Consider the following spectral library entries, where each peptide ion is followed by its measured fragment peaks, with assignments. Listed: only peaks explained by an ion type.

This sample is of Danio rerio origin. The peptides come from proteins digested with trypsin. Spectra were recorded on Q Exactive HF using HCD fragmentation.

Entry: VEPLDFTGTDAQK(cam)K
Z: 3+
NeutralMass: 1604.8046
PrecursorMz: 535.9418
mz_values: [120.081,129.103,130.087,147.113,201.124,229.118,326.172,332.230,531.322,584.283,640.827,646.348,689.358,905.472,1052.531,1167.560]
intensity_values: [30,85,42,84,100,60,39,14,19,24,15,18,49,28,14,28]
ion: ["imm. F","y1-H2O","y1-NH3","y1","a2","b2","b3","y2","y4","y10++","y11++","y5","y12++","y8","y9","y10"]
Estimated confidence: fairly high, 90%

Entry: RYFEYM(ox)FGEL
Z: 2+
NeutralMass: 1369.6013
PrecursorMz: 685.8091
mz_values: [120.081,132.102,136.076,159.077,187.072,205.098,243.135,267.117,295.113,300.157,334.141,380.176,453.695,467.242,596.284,731.352,759.348,842.385,906.383,989.455,1025.455,1046.476,1053.449,1110.470,1175.516,1239.512]
intensity_values: [100,37,54,16,47,21,47,6,8,8,27,7,25,8,44,12,62,21,83,7,27,18,16,27,16,22]
ion: ["imm. F","y1","imm. Y","internal-GE-CO","internal-GE","internal-FG","y2-H2O","internal-M(ox)F-CO","internal-M(ox)F","y3-H2O","internal-FGE","b5++","b6++","b3","b4","a5","b5","b6-CH4SO","b6","b7-CH4SO","a7","b8-CH4SO","b7","b8","b9-CH4SO","b9"]
Estimated confidence: high, 99%

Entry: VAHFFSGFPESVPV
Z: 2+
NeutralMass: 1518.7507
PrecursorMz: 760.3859
mz_values: [110.072,120.081,197.129,215.140,227.104,308.171,455.240,602.313,689.337,746.368,893.433,1119.521,1188.545,1189.550,1206.559,1287.610,1305.627]
intensity_values: [4,10,3,100,5,6,6,6,6,8,39,5,8,9,5,7,6]
ion: ["imm. H","imm. F","y2-H2O","y2","internal-PE","b3","b4","b5","b6","b7","b8","b10","b11-H2O","b11-H2O iso1","b11","b12-H2O","b12"]
Estimated confidence: high, 99%